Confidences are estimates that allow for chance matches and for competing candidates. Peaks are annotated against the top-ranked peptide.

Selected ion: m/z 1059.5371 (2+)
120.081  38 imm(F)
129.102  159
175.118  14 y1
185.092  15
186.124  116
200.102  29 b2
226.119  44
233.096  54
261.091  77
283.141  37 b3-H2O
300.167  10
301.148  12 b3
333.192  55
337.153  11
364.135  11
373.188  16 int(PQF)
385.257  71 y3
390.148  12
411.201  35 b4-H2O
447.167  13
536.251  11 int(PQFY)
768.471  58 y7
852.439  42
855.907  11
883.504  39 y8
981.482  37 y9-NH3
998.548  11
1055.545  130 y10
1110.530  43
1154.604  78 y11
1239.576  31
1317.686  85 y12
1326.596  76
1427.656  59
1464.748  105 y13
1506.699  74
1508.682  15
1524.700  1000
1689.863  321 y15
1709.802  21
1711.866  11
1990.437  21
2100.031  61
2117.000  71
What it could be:
* QATQPQFYVGDDGNLVPIR: 99%
Elemental formula: C94H144N26O30; Calculated mass: 2117.0542 Da; Backbone bonds with an ion: 11 of 18; Neutral mass: 2117.060 Da; Residues whose order the peaks leave open: Q1-A2, P5-Q6, G10-D11, G13-V16, P17-I18

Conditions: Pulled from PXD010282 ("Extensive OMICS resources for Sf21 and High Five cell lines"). The study's record names Spodoptera frugiperda and Trichoplusia ni. Sample details: strain: High Five; material: cells; extract: tryptic peptides, high pH reversed-phase prefractionated; method: MaxQuant Andromeda peak list, HCD FTMS. Proteins were cut into peptides with trypsin. Note that fragments of known charge are reported as if singly charged.